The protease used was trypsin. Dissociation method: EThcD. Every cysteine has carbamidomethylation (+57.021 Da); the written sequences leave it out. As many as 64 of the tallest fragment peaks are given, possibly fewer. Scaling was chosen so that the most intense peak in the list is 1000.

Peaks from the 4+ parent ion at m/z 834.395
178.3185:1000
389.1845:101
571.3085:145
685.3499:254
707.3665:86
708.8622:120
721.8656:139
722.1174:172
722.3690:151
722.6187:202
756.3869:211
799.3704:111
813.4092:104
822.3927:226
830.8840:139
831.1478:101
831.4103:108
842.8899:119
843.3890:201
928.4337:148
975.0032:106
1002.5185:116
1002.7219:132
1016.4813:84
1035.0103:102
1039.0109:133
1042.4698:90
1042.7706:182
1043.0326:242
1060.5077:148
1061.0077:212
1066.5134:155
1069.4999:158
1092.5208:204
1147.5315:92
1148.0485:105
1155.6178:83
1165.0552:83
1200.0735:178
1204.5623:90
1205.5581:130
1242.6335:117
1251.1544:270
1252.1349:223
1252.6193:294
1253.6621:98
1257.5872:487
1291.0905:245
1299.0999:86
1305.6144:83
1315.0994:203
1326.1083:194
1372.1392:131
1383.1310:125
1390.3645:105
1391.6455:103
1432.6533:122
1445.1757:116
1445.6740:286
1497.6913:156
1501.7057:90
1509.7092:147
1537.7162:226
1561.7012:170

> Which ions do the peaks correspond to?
{"z6": 707.3665, "z7 +D": 822.3927, "z14²⁺": 799.3704, "z15²⁺ +S": 842.8899, "z18²⁺ +FLS": 1016.4813, "z21²⁺ +NYV": 1204.5623, "z24²⁺ +AGD": 1326.1083, "z26²⁺ +GG": 1383.1310, "z27²⁺ +V": 1432.6533, "z29²⁺ +EE": 1561.7012, "c5": 571.3085, "c7 +GG": 685.3499, "c8 +A": 756.3869, "c9 +G": 813.4092, "c10 +D": 928.4337, "c11 +N": 1042.4698, "c20²⁺": 1060.5077, "c23²⁺ +AHA": 1200.0735, "c24²⁺ +D": 1257.5872, "c25²⁺ +D": 1315.0994, "c27²⁺ +LF": 1445.1757, "c29²⁺ +QG": 1537.7162, "z15²⁺+i": 843.3890, "c20²⁺+i": 1061.0077, "c27²⁺+i": 1445.6740}

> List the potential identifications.
VPEEVGGAGDNYVFLSSMIHAHADDLFQGMK
Confidence in the match: 99%

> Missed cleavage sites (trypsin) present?
No, none.

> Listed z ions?
z6, z7, z14, z15, z18, z21, z24, z26, z27 and z29.

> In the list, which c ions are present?
c5, c7, c8, c9, c10, c11, c20, c23, c24, c25, c27 and c29.

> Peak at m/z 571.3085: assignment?
m/z 571.3085, ion c5, the first 5 residues (VPEEV), charge 1+.